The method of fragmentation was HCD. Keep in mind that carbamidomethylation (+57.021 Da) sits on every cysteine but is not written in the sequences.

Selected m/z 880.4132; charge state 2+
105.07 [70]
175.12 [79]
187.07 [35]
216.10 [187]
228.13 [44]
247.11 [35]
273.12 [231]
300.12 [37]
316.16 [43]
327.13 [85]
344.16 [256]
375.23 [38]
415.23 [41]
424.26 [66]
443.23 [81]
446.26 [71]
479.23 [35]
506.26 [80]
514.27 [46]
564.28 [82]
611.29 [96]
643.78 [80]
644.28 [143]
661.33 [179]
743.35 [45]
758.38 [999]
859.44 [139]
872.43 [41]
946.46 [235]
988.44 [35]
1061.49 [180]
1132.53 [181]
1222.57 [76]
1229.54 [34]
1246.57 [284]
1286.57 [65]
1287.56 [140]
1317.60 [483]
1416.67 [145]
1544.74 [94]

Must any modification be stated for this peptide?
The answer is yes: deamidation on N9.

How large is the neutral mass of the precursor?
Computed: 1758.812 Da. Method: (m/z − 1.00728) × 2.

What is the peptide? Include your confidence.
SQGAVANAN[Deamidated]STPPPYER (99%)

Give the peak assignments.
175.12 = y1, 187.07 = internal AN[Deamidated], 216.10 = b2, 228.13 = internal GAV, 273.12 = b3, 316.16 = a4, 327.13 = b4-NH3, 344.16 = b4, 415.23 = a5, 443.23 = b5, 514.27 = b6, 564.28 = y4, 661.33 = y5, 758.38 = y6, 859.44 = y7, 946.46 = y8, 1061.49 = y9, 1132.53 = y10, 1229.54 = y11-NH3, 1246.57 = y11, 1317.60 = y12, 1416.67 = y13, 1544.74 = y15

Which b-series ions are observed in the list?
b2, b3, b4, b5 and b6.

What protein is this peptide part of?
RNA-binding protein 14 (RBM14, Q96PK6), residues 562 to 578.

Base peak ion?
The peak at m/z 758.38 comes from y6, that is, the last 6 residues (PPPYER), charge 1+.

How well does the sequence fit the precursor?
Compared with the calculated m/z (880.4159), the error amounts to -3.1 ppm.